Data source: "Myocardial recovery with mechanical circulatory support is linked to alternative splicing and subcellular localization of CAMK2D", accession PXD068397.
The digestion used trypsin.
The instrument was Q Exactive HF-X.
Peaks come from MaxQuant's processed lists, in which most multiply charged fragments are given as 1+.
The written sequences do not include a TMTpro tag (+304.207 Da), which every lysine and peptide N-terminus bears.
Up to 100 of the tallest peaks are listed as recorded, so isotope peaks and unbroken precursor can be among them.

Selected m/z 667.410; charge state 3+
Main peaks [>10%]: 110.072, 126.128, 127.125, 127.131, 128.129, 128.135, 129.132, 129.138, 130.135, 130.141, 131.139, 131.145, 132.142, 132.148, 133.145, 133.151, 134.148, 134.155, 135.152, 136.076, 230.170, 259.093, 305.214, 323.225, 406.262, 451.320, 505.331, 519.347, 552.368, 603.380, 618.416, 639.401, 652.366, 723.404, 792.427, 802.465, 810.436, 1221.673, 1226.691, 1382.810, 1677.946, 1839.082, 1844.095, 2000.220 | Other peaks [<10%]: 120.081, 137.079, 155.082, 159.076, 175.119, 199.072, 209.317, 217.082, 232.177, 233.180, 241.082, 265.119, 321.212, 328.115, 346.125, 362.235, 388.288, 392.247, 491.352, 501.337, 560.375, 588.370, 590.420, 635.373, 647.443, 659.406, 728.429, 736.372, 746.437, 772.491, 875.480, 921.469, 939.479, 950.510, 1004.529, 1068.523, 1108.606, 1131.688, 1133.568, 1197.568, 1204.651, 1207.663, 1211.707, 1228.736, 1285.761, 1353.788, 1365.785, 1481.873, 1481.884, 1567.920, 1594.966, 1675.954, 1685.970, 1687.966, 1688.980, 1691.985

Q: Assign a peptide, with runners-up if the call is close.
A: TLVPGPPGSSRPVK
Confidence: firm, 99%

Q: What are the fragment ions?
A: 126.128 tag reporter | 127.125 tag reporter | 127.131 tag reporter | 128.129 tag reporter | 128.135 tag reporter | 129.132 tag reporter | 129.138 tag reporter | 130.135 tag reporter | 130.141 tag reporter | 131.139 tag reporter | 131.145 tag reporter | 132.142 tag reporter | 132.148 tag reporter | 133.145 tag reporter | 133.151 tag reporter | 134.148 tag reporter | 134.155 tag reporter | 135.152 tag reporter | 305.214 intact tag | 406.262 b1 | 451.320 y1 | 491.352 a2 | 501.337 b2-H2O | 519.347 b2 | 590.420 a3 | 618.416 b3 | 647.443 y3 | 772.491 b5 | 1131.688 y8 | 1211.707 y9-NH3 | 1228.736 y9 | 1285.761 y10 | 1353.788 b11 | 1365.785 y11-NH3 | 1382.810 y11 | 1481.873 y12 | 1594.966 y13 | 2000.220 parent